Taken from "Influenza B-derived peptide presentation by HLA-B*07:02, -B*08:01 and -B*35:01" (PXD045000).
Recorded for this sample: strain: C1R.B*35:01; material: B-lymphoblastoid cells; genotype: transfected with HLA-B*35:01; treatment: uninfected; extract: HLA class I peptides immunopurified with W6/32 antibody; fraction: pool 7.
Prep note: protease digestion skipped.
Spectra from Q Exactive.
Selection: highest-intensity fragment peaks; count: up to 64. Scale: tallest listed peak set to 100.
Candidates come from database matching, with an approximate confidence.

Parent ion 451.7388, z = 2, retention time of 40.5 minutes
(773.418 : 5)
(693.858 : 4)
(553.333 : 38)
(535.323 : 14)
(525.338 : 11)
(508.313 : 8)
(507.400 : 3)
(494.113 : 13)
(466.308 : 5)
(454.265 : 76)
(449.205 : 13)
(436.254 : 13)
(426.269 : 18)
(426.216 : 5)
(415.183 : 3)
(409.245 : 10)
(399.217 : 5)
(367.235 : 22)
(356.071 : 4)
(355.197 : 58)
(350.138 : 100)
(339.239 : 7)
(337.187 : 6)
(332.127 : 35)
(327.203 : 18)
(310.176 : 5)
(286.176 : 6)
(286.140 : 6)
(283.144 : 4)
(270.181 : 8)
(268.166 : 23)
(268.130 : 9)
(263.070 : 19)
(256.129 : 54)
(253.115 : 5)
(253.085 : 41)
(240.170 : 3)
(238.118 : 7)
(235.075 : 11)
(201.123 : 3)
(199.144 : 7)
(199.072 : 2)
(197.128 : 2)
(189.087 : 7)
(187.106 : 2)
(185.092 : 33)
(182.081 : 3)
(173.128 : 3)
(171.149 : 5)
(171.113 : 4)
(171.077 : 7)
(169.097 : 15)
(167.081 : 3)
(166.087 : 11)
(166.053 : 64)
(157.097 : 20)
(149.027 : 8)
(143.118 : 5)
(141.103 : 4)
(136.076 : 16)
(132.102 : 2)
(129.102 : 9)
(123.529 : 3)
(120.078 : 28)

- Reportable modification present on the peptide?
  Reportable modification: yes; oxidation on M9.

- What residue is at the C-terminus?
  Methionine [M].

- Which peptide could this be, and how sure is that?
  SPAVVVPSM[Oxidation]
Posterior probability: 0.99

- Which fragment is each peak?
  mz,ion
350.138,y_3+
454.265,b_5+
166.053,y_1+
355.197,b_4+
256.129,b_3+
253.085,y_2+
553.333,b_6+
332.127,y_3-H2O+
185.092,b_2+
268.166,int(PAV)
367.235,int(PAVV)
157.097,a_2+
327.203,a_4+
426.269,a_5+
169.097,int(PA)
535.323,b_6-H2O+
449.205,y_4+
436.254,b_5-H2O+
525.338,a_6+
235.075,y_2-H2O+
270.181,int(AVV)
199.144,int(VV)
238.118,b_3-H2O+
189.087,y_2-CH4SO+
286.140,y_3-CH4SO+
337.187,b_4-H2O+
143.118,int(AV-CO)
171.149,int(VV-CO)
141.103,int(PA-CO)
171.113,int(AV)
167.081,b_2-H2O+
197.128,int(VP)